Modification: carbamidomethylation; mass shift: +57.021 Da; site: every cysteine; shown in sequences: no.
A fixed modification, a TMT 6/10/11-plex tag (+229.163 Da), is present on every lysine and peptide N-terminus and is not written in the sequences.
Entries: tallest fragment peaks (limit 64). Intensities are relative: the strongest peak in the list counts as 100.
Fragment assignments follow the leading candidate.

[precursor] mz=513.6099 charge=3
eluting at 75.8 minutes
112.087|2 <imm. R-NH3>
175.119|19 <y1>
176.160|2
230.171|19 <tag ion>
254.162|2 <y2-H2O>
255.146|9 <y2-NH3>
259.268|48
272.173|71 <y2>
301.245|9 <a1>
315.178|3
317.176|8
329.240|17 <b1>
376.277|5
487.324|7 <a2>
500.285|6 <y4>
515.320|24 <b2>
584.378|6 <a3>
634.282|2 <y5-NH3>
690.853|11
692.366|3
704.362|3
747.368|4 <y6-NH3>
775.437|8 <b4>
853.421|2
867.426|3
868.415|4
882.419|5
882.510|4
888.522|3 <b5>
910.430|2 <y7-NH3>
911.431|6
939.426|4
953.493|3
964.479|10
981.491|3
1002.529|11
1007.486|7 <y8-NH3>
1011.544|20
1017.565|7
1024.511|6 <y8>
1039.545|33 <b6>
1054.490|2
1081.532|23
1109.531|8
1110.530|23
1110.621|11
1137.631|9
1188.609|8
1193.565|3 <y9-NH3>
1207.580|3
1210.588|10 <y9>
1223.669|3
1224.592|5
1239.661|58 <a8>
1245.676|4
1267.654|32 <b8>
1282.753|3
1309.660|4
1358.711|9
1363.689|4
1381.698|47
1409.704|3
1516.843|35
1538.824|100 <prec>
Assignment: VWPYLEVEPR, carrying a sodium ion in place of a proton (+21.982 Da) at an undetermined site
Confidence: high, 90%
From protein: Laccase (cotA, P07788)
Taxon: Bacillus subtilis

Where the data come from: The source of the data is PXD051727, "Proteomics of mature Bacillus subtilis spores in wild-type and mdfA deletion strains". Sample source (organism): Bacillus subtilis PY79. Experimental condition: strain: PY79; material: mature spores; extract: high pH reversed-phase peptide fraction; fraction: 4. The sample was digested using trypsin. The mass spectrometer used for acquisition was Orbitrap Fusion.